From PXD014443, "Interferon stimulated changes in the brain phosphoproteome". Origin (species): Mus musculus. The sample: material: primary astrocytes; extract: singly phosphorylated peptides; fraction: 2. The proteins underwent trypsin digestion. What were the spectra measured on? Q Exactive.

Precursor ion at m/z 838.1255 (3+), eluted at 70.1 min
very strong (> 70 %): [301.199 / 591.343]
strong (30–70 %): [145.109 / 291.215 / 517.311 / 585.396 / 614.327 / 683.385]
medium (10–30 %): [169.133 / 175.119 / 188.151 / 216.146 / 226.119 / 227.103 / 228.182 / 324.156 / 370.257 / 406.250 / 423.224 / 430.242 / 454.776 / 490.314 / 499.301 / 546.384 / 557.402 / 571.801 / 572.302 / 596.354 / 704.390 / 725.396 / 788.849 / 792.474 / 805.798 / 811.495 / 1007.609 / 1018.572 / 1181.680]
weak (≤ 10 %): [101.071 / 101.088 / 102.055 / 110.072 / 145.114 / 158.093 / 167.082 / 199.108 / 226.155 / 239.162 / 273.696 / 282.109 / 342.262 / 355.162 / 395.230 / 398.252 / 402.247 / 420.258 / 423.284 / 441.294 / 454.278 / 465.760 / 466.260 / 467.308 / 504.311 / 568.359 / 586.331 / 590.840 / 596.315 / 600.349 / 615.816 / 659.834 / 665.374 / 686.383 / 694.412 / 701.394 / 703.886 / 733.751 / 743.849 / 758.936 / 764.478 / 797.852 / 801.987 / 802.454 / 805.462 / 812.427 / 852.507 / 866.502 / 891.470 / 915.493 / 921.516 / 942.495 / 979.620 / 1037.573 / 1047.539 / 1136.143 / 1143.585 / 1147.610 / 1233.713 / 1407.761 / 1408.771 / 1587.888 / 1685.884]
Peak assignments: 291.22 is y1 +K(itraq4), 420.26 is y2 +E, 517.31 is y3 +P, 216.15 is b1 +(itraq4)-A, 585.40 is b3 +PK(itraq4), 811.50 is b5 +PE, 406.25 is b5++, 454.78 is b6++ +P, 1007.61 is b7 +V, 504.31 is b7++, 1233.71 is b9 +PE, 801.99 is b11++ +PK(itraq4), 866.50 is b12++ +E, 402.25 is y2-H2O, 499.30 is y3-H2O, 586.33 is y4-H3PO4, 683.39 is y5-H3PO4, 812.43 is y6-H3PO4, 1181.68 is y8-H3PO4, 591.34 is y8-H3PO4++, 1407.76 is y10-H3PO4, 704.39 is y10-H3PO4++, 802.45 is y12-H3PO4++, 915.49 is y14-H3PO4++, 188.15 is a1, 557.40 is a3, 979.62 is a7, 805.46 is parent-H3PO4+++, 199.11 is int PE-CO, 227.10 is int PE, 324.16 is int PEP, 342.26 is int PK(itraq4)-CO, 370.26 is int PK(itraq4), 423.22 is int PEPV, 467.31 is int PK(itraq4)P, 596.35 is int PK(itraq4)PE, 725.40 is int PEPK(itraq4)E, 792.47 is int PK(itraq4)PEPV, 102.06 is imm(E), 145.11 is intact tag, 805.80 is parent-H3PO4+++ M+1, 1408.77 is y10-H3PO4 M+1
Candidate: (itraq4)-APK(itraq4)PEPVPEPK(itraq4)EPS(ph)PEK(itraq4) (prob. 0.99)
Modifications: an iTRAQ 4-plex tag on the N-terminus, an iTRAQ 4-plex tag on K3, an iTRAQ 4-plex tag on K11, phosphorylation on S14 and an iTRAQ 4-plex tag on K17
Molecular formula: C100[13C]12H183N24[15N]4O34P
Error: +2.9 ppm
Source protein: Serine/arginine repetitive matrix protein 1 (Srrm1, Q52KI8)
Residues: 247-263
Taxon: Mus musculus
Measured neutral mass: 2511.355 Da
Order not shown by the fragments: P2-K3, P4-E5, P8-E9, P10-K11, P13-S14